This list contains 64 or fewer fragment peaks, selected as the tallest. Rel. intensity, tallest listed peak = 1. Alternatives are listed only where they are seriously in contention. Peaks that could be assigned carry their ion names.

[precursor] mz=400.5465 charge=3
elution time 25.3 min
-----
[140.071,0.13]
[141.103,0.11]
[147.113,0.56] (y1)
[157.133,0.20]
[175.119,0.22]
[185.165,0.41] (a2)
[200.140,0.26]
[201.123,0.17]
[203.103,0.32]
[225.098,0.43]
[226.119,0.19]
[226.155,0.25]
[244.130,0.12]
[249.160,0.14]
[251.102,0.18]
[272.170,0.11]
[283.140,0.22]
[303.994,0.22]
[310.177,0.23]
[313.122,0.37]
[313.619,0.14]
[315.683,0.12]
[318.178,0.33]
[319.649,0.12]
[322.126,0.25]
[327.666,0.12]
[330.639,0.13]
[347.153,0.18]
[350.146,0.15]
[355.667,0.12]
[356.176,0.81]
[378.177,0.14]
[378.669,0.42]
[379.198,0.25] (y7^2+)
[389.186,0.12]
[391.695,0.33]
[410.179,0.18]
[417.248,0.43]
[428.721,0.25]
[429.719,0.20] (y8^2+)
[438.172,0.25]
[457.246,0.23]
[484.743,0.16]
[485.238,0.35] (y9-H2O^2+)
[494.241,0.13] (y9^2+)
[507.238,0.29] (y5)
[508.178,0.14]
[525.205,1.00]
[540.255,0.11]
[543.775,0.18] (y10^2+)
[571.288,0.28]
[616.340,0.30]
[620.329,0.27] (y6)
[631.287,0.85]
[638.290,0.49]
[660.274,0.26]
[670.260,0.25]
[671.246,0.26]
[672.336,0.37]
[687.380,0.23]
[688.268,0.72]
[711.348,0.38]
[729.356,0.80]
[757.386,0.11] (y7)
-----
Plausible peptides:
1. LVETHLGESSK (prob. 99%)
Order not fixed by the main ion series: G7-S10

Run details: The material is from Bos taurus. Digestion of the proteins employed trypsin. Mass spectrometer Q Exactive, fragmentation HCD.